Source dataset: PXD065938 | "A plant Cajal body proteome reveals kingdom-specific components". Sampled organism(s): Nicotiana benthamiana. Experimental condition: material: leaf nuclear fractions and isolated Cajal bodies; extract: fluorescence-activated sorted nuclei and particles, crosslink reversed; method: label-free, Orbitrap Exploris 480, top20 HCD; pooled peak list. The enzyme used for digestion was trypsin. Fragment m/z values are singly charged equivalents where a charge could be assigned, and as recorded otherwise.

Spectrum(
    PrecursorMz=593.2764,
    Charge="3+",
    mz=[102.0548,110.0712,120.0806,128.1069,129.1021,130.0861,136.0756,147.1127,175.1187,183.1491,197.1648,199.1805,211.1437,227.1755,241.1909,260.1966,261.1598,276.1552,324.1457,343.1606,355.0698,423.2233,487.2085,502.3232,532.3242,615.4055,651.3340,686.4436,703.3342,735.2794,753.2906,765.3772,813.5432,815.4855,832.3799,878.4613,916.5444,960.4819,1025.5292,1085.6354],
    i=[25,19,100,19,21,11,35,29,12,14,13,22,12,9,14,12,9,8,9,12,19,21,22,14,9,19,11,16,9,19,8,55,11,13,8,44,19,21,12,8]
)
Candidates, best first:
1) AM[+31.9898]GIM[+15.9949]NSFINDIFEK, 80%
Peak labels:
  102.0548 imm(E)
  120.0806 imm(F)
  129.1021 y1-H2O
  130.0861 y1-NH3
  147.1127 y1
  261.1598 FI internal
  276.1552 y2
  343.1606 IND internal
  423.2233 y3
  651.3340 y5
  735.2794 b7-H2O
  753.2906 b7
  765.3772 y6
  878.4613 y7
  1025.5292 y8